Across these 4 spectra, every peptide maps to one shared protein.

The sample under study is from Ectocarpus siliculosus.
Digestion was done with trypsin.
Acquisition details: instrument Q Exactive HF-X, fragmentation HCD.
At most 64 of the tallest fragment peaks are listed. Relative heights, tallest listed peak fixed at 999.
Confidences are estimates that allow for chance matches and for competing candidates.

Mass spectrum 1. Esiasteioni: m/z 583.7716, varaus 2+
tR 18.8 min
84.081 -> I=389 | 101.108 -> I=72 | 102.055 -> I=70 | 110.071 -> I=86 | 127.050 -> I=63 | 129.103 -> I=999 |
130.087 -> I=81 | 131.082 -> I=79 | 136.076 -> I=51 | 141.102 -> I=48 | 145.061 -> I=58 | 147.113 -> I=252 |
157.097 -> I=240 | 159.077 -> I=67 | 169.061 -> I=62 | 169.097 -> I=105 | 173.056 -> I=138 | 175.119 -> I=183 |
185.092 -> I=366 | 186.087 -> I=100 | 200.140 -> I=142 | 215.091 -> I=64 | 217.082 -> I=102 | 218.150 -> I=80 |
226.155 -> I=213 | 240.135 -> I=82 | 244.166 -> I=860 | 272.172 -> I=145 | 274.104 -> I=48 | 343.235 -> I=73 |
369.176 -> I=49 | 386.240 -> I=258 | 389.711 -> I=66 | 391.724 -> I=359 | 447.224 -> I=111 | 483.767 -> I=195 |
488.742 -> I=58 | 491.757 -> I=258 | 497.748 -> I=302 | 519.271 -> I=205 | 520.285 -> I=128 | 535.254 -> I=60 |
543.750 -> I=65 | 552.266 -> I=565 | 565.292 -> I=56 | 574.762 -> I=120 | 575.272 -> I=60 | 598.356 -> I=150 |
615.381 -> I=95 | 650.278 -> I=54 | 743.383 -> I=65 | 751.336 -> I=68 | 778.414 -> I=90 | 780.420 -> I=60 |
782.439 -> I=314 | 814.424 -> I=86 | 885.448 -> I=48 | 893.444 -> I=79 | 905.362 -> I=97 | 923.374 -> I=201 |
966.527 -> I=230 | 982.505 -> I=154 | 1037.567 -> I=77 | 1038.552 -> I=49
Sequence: GDTDM(+31.99)GSKVPK (0.90)
Peak labels:
| m/z | ion |
|---|---|
| 147.113 | y1 +K |
| 244.166 | y2 +P |
| 343.235 | y3 +V |
| 615.381 | y6 +GSK |
| 778.414 | y7 +M(+31.99) |
| 389.711 | y7++ |
| 893.444 | y8 +D |
| 447.224 | y8++ |
| 497.748 | y9++ +T |
| 173.056 | b2 +GD |
| 274.104 | b3 +T |
| 923.374 | b9 |
| 129.103 | y1-H2O |
| 130.087 | y1-NH3 |
| 226.155 | y2-H2O |
| 598.356 | y6-NH3 |
| 488.742 | y9-H2O++ |
| 905.362 | b9-H2O |
| 145.061 | a2 |
| 574.762 | parent-H2O++ |
| 84.081 | K-NH3 immonium |
| 101.108 | K immonium |

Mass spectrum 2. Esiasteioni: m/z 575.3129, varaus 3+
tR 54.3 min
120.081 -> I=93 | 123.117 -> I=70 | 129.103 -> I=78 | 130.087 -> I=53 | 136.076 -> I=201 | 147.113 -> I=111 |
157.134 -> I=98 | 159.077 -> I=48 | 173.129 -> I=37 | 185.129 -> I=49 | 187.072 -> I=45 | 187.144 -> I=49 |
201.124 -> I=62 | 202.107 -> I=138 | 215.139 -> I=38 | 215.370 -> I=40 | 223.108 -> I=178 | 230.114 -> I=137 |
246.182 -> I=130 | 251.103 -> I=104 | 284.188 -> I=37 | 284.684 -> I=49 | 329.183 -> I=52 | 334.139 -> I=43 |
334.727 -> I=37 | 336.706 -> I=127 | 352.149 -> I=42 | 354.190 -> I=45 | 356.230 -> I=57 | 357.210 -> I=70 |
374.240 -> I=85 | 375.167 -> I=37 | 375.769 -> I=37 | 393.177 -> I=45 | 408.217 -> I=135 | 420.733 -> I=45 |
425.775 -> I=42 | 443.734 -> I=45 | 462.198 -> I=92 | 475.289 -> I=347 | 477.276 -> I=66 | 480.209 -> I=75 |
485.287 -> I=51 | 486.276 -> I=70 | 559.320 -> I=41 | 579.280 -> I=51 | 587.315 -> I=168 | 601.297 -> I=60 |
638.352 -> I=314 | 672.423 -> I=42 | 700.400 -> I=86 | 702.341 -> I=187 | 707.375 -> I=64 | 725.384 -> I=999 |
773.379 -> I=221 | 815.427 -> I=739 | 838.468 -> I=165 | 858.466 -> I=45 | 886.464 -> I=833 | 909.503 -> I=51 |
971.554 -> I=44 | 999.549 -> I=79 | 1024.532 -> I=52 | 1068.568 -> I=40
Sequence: ITRDTLDALSYTQVK (0.99)
Peak labels:
| m/z | ion |
|---|---|
| 147.113 | y1 +K |
| 246.182 | y2 +V |
| 374.240 | y3 +Q |
| 475.289 | y4 +T |
| 638.352 | y5 +Y |
| 725.384 | y6 +S |
| 838.468 | y7 +L |
| 909.503 | y8 +A |
| 1024.532 | y9 +D |
| 215.139 | b2 +IT |
| 587.315 | b5 +RDT |
| 700.400 | b6 +L |
| 815.427 | b7 +D |
| 408.217 | b7++ |
| 886.464 | b8 +A |
| 443.734 | b8++ |
| 999.549 | b9 +L |
| 129.103 | y1-H2O |
| 130.087 | y1-NH3 |
| 356.230 | y3-H2O |
| 357.210 | y3-NH3 |
| 707.375 | y6-H2O |
| 354.190 | y6-H2O++ |
| 1068.568 | b10-H2O |
| 187.144 | a2 |
| 559.320 | a5 |
| 858.466 | a8 |
| 971.554 | a9 |
| 157.134 | internal AL-CO |
| 159.077 | internal DA-CO |
| 173.129 | internal LS-CO |
| 185.129 | internal AL |
| 187.072 | internal DA |
| 201.124 | internal LS |
| 223.108 | internal SY-CO |
| 230.114 | internal TQ |
| 251.103 | internal SY |
| 329.183 | internal TQV |
| 334.139 | internal SYT-H2O |
| 352.149 | internal SYT |
| 375.167 | internal YTQ-H2O |
| 393.177 | internal YTQ |
| 480.209 | internal SYTQ |
| 136.076 | Y immonium |

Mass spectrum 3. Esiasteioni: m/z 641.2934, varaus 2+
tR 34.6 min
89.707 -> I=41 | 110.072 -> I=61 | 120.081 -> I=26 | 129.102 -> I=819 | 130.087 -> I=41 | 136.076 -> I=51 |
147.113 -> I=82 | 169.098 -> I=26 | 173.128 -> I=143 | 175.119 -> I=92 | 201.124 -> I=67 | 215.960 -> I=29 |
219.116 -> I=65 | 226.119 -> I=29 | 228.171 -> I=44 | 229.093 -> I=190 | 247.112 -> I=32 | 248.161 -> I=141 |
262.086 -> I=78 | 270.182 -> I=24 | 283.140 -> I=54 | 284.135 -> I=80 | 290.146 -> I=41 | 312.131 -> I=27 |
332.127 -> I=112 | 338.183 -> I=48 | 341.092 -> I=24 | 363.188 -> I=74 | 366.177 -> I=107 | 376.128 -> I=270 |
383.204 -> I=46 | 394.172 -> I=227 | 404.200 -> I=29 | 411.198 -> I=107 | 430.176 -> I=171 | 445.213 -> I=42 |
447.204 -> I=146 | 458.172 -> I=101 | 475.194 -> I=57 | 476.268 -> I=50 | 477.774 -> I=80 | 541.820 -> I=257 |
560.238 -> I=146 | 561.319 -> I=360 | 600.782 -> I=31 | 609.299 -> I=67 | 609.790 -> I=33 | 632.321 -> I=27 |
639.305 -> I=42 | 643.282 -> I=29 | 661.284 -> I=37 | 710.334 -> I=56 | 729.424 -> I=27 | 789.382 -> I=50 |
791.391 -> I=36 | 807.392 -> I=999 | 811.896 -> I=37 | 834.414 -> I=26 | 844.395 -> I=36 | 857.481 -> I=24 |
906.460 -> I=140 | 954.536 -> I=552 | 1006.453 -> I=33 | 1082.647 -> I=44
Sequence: GGNM(+15.99)VPAM(+31.99)IDTK (0.90)
Peak labels:
| m/z | ion |
|---|---|
| 147.113 | y1 +K |
| 248.161 | y2 +T |
| 363.188 | y3 +D |
| 476.268 | y4 +I |
| 639.305 | y5 +M(+31.99) |
| 710.334 | y6 +A |
| 807.392 | y7 +P |
| 404.200 | y7++ |
| 906.460 | y8 +V |
| 229.093 | b3 +GGN |
| 376.128 | b4 +M(+15.99) |
| 475.194 | b5 +V |
| 643.282 | b7 +PA |
| 129.102 | y1-H2O |
| 130.087 | y1-NH3 |
| 789.382 | y7-H2O |
| 312.131 | b4-CH4SO |
| 411.198 | b5-CH4SO |
| 458.172 | b5-NH3 |
| 447.204 | a5 |
| 609.299 | parent-CH4SO++ |
| 332.127 | internal PAM(+31.99) |
| 445.213 | internal PAM(+31.99)I |
| 560.238 | internal PAM(+31.99)ID |
| 661.284 | internal PAM(+31.99)IDT |

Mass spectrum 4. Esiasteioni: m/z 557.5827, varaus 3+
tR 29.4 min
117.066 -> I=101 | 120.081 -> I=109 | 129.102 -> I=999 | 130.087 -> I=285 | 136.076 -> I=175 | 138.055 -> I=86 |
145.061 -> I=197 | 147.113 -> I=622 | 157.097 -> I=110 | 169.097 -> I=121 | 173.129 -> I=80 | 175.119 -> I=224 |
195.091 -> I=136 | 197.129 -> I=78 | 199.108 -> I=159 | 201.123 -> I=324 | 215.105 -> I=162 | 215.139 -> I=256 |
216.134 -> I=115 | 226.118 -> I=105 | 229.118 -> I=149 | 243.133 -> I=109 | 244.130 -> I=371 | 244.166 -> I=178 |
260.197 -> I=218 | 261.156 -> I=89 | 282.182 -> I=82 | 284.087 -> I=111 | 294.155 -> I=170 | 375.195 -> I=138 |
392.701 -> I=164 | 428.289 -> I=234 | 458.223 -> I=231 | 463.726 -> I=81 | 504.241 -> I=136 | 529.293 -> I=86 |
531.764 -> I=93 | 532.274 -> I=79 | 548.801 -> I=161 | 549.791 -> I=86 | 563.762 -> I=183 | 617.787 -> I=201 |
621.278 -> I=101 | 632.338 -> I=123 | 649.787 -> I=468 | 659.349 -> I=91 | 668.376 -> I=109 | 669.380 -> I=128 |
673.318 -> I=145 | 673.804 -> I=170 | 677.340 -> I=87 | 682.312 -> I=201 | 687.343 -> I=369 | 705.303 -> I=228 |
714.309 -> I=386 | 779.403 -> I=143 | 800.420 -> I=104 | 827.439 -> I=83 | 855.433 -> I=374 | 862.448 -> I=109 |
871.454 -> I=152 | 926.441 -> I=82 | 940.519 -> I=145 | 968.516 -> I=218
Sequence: SGVEGDAEM(+15.99)FKENNK (0.99)
Peak labels:
| m/z | ion |
|---|---|
| 147.113 | y1 +K |
| 261.156 | y2 +N |
| 375.195 | y3 +N |
| 504.241 | y4 +E |
| 632.338 | y5 +K |
| 779.403 | y6 +F |
| 926.441 | y7 +M(+15.99) |
| 463.726 | y7++ |
| 563.762 | y9++ +AE |
| 621.278 | y10++ +D |
| 649.787 | y11++ +G |
| 714.309 | y12++ +E |
| 145.061 | b2 +SG |
| 244.130 | b3 +V |
| 129.102 | y1-H2O |
| 130.087 | y1-NH3 |
| 862.448 | y7-CH4SO |
| 531.764 | y9-CH4SO++ |
| 617.787 | y11-CH4SO++ |
| 682.312 | y12-CH4SO++ |
| 705.303 | y12-H2O++ |
| 226.118 | b3-H2O |
| 117.066 | a2 |
| 216.134 | a3 |
| 120.081 | F immonium |

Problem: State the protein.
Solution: Manganese stabilising protein (PsbO, D8LG03).

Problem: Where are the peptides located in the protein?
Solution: ITRDTLDALSYTQVK (78-92), GGNMVPAMIDTK (136-147), SGVEGDAEMFKENNK (255-269), GDTDMGSKVPK (302-312).

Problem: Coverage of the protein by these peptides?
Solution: They cover 16% of the protein, 53 of its 325 residues.